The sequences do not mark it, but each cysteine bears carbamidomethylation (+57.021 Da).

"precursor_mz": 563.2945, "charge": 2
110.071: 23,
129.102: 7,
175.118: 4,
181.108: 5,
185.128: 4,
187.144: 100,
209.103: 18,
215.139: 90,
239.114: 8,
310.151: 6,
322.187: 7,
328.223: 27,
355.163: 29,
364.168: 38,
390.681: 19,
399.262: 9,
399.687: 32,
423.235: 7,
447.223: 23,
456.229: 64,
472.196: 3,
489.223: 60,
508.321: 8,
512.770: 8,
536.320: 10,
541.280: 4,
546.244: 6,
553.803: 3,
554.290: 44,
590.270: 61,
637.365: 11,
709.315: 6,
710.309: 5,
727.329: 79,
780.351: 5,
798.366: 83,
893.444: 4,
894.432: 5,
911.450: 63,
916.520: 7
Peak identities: y1 175.118, y4 489.223, y5 590.270, y6 727.329, y6²⁺ 364.168, y7 798.366, y7²⁺ 399.687, y8 911.450, y8²⁺ 456.229, y9²⁺ 512.770, b2 215.139, b3 328.223, b4 399.262, b5 536.320, b6 637.365, y4-NH3 472.196, y6-H2O 709.315, y6-NH3 710.309, y6-H2O²⁺ 355.163, y7-H2O 780.351, y7-H2O²⁺ 390.681, y8-H2O 893.444, y8-H2O²⁺ 447.223, a2 187.144, a5 508.321, precursor-H2O²⁺ 554.290, internal AH-CO 181.108, internal IA 185.128, internal AH 209.103, internal HT 239.114, internal AHT 310.151, internal IAH 322.187, internal IAHT 423.235, immonium H 110.071
Possible sequences:
1) TIIAHTPCGR 99%
Mods: only the fixed ones
Formula: C47H80N16O14S
Calculated mass: 1124.5761 Da
Mass error: -1.4 ppm
Share of listed intensity explained: 97%
Bonds covered: 7 of 9
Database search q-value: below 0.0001
Observed mass: 1124.574 Da

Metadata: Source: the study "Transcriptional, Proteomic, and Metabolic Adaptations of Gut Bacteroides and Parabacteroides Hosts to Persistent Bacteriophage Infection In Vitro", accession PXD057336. The enzyme used for digestion was trypsin. Fragmentation by HCD; spectra measured on Orbitrap Exploris 480.